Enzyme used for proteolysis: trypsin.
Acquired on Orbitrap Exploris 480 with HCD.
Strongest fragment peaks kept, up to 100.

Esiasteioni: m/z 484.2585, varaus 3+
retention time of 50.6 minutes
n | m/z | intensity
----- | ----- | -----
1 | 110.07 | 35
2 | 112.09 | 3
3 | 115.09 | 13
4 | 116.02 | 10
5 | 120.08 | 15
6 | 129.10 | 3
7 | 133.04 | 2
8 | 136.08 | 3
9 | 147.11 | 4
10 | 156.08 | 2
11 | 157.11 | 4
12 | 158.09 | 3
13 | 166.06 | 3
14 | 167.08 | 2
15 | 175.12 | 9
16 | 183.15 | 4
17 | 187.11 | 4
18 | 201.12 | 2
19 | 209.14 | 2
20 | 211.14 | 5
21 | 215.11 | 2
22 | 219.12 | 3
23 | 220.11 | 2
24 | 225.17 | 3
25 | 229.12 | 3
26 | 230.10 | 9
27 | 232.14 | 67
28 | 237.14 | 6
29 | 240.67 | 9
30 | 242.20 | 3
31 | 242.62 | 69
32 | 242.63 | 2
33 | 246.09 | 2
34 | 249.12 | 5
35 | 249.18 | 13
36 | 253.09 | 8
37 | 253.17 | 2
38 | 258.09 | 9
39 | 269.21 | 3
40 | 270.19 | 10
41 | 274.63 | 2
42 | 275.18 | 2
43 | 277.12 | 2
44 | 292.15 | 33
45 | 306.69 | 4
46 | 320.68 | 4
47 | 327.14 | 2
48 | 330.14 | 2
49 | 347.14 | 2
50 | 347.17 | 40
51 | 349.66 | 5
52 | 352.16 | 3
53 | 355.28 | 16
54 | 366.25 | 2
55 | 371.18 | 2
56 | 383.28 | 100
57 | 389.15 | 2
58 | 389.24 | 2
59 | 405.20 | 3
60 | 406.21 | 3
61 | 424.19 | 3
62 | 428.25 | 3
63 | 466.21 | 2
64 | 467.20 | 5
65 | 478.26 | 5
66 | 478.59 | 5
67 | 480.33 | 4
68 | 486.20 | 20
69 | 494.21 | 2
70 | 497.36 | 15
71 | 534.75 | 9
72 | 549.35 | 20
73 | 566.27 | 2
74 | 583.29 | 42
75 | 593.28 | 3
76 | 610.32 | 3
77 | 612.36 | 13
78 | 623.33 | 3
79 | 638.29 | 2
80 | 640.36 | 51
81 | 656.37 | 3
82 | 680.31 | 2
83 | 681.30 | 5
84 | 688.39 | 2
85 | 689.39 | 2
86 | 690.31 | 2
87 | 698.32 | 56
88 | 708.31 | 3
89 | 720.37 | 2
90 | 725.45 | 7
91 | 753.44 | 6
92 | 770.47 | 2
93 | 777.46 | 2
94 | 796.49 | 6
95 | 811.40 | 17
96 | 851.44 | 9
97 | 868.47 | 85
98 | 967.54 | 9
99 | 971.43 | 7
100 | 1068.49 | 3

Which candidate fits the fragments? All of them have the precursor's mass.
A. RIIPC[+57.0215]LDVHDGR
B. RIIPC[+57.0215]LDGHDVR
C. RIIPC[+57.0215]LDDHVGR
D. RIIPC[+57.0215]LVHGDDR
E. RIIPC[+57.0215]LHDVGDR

Candidate A, RIIPC[+57.0215]LDVHDGR. Number of matched b and y ions: 23 for A, 18 for B, 20 for C, 15 for D and 16 for E.

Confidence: 99%
Fragment annotation: 175.12 (y1), 232.14 (y2), 347.17 (y3), 242.62 (y4²⁺), 583.29 (y5), 292.15 (y5²⁺), 698.32 (y6), 349.66 (y6²⁺), 811.40 (y7), 406.21 (y7²⁺), 971.43 (y8), 1068.49 (y9), 534.75 (y9²⁺), 270.19 (b2), 383.28 (b3), 480.33 (b4), 240.67 (b4²⁺), 640.36 (b5), 320.68 (b5²⁺), 753.44 (b6), 868.47 (b7), 967.54 (b8), 610.32 (b10²⁺), 157.11 (y1-H2O), 158.09 (y1-NH3), 215.11 (y2-NH3), 330.14 (y3-NH3), 466.21 (y4-H2O), 467.20 (y4-NH3), 566.27 (y5-NH3), 680.31 (y6-H2O), 681.30 (y6-NH3), 253.17 (b2-NH3), 366.25 (b3-NH3), 623.33 (b5-NH3), 851.44 (b7-NH3), 242.20 (a2), 355.28 (a3), 612.36 (a5), 725.45 (a6), 478.26 (parent-H2O³⁺), 183.15 (internal IP-CO), 201.12 (internal LD-CO), 209.14 (internal VH-CO), 211.14 (internal IP), 229.12 (internal LD), 230.10 (internal PC[+57.0215]-CO), 237.14 (internal VH), 253.09 (internal HD), 258.09 (internal PC[+57.0215]), 352.16 (internal DVH), 371.18 (internal IPC[+57.0215]), 389.15 (internal C[+57.0215]LD), 486.20 (internal PC[+57.0215]LD), 110.07 (imm H), 112.09 (imm R-NH3), 133.04 (imm C(cam)), 478.59 (parent-H2O³⁺ iso1)